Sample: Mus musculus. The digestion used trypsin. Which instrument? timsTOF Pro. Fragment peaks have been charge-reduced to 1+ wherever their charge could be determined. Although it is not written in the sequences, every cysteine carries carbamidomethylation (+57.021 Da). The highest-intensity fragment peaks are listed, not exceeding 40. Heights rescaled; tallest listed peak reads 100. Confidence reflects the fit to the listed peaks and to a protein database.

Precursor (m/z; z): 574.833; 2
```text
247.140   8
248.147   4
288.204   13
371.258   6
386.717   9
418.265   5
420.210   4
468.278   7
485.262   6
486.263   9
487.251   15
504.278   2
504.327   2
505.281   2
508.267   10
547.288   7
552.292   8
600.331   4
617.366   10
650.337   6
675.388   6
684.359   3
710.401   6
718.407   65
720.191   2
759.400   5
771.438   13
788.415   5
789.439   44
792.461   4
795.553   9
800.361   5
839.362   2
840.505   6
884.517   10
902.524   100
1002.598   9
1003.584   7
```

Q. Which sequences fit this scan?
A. FVLATISEIR [99%]

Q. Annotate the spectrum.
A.
y2	288.204
y4	504.278
y5	617.366
y6	718.407
y7	789.439
y8	902.524
b2	247.140
y4-H2O	486.263
y4-NH3	487.251
y5-NH3	600.331
y7-H2O	771.438
y7-NH3^2+	386.717
y8-H2O	884.517

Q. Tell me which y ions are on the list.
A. y2, y4, y5, y6, y7 and y8.

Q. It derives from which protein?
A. Dynein, axonemal, heavy chain 10 (Dnah10, D3YYQ8), residues 1227 to 1236.